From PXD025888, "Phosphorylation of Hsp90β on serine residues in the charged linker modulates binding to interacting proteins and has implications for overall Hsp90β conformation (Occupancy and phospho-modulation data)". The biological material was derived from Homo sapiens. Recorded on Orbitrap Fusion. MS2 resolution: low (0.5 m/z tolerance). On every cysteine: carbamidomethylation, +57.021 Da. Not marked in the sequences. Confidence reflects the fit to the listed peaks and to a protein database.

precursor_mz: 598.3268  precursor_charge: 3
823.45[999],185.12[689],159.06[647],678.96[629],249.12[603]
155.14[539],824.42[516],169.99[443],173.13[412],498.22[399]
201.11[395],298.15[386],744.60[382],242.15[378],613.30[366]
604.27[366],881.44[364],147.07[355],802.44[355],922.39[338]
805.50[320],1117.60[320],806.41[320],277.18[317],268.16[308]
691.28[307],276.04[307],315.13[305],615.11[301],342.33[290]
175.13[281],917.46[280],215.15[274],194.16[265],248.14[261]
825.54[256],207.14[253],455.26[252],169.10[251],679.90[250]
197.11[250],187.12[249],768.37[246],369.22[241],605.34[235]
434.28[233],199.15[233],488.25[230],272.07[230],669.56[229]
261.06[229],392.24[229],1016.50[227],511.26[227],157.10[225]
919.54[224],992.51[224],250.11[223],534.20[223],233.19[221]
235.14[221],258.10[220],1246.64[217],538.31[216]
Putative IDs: {"AAYLQETGK(+8)PLDETLK(+8)": "99%"}
Modifications: a heavy SILAC label on K9 and a heavy SILAC label on K16
Intensity explained: 26%
Residues whose order the peaks leave open: A1-Y3, L4-Q5, G8-K9
Annotated peaks:
y1: 155.14
y3 2+: 185.12
y2: 268.16
y3: 369.22
y4: 498.22
b10 2+: 534.20
y5: 613.30
y13 2+: 744.60
y7: 823.45
y7 isotope: 824.42
y9: 1016.50
y10: 1117.60
y11: 1246.64